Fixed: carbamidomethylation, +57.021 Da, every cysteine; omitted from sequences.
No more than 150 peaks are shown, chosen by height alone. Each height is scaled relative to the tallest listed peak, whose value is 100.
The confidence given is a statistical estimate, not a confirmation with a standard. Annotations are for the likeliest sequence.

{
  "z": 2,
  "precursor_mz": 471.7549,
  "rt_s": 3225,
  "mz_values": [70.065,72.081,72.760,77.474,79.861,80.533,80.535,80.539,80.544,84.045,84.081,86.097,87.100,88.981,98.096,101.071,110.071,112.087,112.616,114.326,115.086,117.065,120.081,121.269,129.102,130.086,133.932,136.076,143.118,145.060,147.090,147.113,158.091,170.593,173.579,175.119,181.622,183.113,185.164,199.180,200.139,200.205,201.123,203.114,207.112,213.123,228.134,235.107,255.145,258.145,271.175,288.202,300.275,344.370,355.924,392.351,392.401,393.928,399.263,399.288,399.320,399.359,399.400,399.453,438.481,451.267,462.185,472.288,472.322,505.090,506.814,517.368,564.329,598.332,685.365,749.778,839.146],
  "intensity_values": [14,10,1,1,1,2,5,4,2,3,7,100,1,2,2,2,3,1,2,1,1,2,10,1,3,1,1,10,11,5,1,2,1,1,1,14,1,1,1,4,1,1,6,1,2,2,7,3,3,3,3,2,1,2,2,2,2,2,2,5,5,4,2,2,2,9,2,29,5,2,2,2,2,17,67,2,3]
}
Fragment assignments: y1 +R = 175.12; y2 +L = 288.20; y3 +Y = 451.27; y4 +F = 598.33; y5 +S = 685.37; b2 +SG = 145.06; b3 +L = 258.15; y1-NH3 = 158.09; y2-NH3 = 271.18; a2 = 117.07; internal-LS-H2O = 183.11; internal-LS = 201.12; internal-SF-CO = 207.11; internal-SF = 235.11; immonium L/I = 86.10; immonium R-NH3 = 112.09; immonium F = 120.08; immonium Y = 136.08; immonium L/I isotope = 87.10
Rank 1: SGLSFYLR
Conf.: secure, 99%
Could also be: none found
Molecular formula: C44H67N11O12
Cleavages seen: 6 of 7
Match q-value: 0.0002
Taxon: Schistosoma mansoni
Neutral mass: 941.495 Da
Residues the ladder does not order: S1-G2

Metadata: The sample was prepared from Schistosoma mansoni. Experimental condition: material: esophageal fragment of adult worm; time: adult, 45 days after mouse infection. The sample was digested using trypsin. What were the spectra measured on? Q Exactive HF.